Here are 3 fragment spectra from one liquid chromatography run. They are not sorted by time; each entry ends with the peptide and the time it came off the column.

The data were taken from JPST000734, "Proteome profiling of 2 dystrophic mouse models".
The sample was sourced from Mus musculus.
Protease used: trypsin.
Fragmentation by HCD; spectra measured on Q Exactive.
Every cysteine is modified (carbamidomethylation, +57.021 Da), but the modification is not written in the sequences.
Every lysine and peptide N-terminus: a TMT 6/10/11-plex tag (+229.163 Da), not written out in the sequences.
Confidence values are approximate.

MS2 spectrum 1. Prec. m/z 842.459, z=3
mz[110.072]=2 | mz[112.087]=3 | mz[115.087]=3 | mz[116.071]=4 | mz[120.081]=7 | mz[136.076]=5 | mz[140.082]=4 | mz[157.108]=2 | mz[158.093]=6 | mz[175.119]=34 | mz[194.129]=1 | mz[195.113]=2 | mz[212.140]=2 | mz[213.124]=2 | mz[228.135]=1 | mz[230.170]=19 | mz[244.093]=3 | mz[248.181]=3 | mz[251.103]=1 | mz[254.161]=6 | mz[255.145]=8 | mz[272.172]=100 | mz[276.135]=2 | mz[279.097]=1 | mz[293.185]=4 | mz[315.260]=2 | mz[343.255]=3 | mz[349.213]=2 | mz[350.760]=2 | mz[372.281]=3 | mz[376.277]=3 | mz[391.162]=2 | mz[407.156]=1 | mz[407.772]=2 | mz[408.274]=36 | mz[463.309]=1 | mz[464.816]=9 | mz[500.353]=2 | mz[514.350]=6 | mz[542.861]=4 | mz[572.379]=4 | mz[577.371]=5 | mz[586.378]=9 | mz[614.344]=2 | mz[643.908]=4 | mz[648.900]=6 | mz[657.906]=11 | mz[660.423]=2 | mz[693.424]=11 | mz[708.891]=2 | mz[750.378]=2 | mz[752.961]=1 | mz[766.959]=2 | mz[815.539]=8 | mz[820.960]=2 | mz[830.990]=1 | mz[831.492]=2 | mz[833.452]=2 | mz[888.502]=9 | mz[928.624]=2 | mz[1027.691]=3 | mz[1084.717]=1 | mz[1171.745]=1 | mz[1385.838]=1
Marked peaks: 175.119 y1, 272.172 y2, 750.378 y6, 343.255 b1, 350.760 b2 2+, 815.539 b3, 408.274 b3 2+, 928.624 b4, 464.816 b4 2+, 1027.691 b5, 514.350 b5 2+, 1084.717 b6, 542.861 b6 2+, 1171.745 b7, 586.378 b7 2+, 657.906 b8 2+, 1385.838 b9, 693.424 b9 2+, 766.959 b10 2+, 830.990 b11 2+, 888.502 b12 2+, 157.108 y1-H2O, 158.093 y1-NH3, 254.161 y2-H2O, 255.145 y2-NH3, 577.371 b7-H2O 2+, 648.900 b8-H2O 2+, 315.260 a1, 244.093 int QD, 251.103 int DY-CO, 276.135 int FQ, 279.097 int DY, 391.162 int FQD, 407.156 int QDY, 112.087 imm. R-NH3, 120.081 imm. F, 136.076 imm. Y, 230.170 intact tag, 831.492 b11 2+ iso1
Interpretation: LKDIVGSE[+14.0157]AFQDYVTDPR
Assignment confidence: fairly high
Also possible: -
Eluted at 54.1 min

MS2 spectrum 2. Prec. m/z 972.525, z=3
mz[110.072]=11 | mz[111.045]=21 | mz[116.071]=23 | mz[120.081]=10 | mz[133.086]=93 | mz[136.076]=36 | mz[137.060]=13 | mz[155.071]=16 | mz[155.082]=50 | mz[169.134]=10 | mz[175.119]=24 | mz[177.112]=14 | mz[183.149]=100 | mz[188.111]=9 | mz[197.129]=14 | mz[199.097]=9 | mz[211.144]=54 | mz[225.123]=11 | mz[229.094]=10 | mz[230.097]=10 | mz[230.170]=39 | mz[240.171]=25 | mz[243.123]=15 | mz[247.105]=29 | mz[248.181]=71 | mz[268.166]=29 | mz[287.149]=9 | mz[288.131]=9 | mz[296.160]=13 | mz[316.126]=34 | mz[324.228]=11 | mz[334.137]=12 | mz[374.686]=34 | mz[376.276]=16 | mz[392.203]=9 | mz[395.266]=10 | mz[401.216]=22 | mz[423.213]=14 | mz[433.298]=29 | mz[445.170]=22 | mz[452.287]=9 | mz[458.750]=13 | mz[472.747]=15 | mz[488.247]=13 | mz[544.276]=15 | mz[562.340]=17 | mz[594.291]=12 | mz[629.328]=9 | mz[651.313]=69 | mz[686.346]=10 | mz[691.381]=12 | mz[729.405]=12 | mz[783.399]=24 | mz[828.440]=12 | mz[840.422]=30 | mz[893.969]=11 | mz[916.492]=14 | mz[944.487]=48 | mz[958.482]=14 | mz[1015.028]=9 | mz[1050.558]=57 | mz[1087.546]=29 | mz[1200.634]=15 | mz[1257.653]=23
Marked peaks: 175.119 y1, 401.216 y3, 488.247 y4, 686.346 y6, 783.399 y7, 392.203 y7 2+, 840.422 y8, 1050.558 y10, 594.291 b3, 651.313 b4, 944.487 b7, 1087.546 b8, 1200.634 b9, 1257.653 b10, 916.492 a7, 268.166 int IGP, 296.160 int PPT, 324.228 int PIL, 395.266 int PILA, 120.081 imm. F, 230.170 intact tag
Interpretation: FGCGPPVE[+14.0157]IGPILAVDPLGPPTSPER
Assignment confidence: fairly high
Also possible: -
Eluted at 60.6 min

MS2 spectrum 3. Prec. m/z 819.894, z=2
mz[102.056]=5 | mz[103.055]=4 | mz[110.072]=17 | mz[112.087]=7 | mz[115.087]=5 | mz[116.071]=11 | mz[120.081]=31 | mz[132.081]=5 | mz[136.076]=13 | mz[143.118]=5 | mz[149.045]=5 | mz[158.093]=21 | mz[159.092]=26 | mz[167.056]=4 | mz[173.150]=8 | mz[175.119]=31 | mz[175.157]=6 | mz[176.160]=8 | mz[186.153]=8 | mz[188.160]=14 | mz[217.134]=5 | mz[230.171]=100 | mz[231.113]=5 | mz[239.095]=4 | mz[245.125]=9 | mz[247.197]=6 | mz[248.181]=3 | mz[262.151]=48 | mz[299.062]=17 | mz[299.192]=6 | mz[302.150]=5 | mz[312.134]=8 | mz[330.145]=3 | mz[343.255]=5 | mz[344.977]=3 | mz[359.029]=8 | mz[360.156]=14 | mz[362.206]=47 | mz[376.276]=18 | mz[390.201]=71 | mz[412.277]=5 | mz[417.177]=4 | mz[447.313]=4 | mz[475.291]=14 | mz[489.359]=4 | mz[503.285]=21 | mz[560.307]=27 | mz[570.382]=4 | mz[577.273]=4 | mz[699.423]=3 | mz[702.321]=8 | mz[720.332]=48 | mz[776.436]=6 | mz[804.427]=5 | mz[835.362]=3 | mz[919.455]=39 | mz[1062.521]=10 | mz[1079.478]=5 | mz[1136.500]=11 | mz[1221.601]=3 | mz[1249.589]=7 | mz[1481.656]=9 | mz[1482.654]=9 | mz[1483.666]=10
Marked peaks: 175.119 y1, 262.151 y2, 577.273 y4, 720.332 y5, 835.362 y6, 1079.478 y8, 1136.500 y9, 1249.589 y10, 390.201 b1, 503.285 b2, 560.307 b3, 804.427 b5, 919.455 b6, 1062.521 b7, 158.093 y1-NH3, 245.125 y2-NH3, 702.321 y5-H2O, 362.206 a1, 475.291 a2, 776.436 a5, 302.150 int GPF, 312.134 int E[+14.0157]W-H2O, 330.145 int E[+14.0157]W, 360.156 int PFD, 417.177 int GPFD, 102.056 imm. E, 112.087 imm. R-NH3, 120.081 imm. F, 159.092 imm. W, 230.171 intact tag
Interpretation: CLGPFDE[+14.0157]WESR
Assignment confidence: fairly high
Also possible: -
Eluted at 53.8 min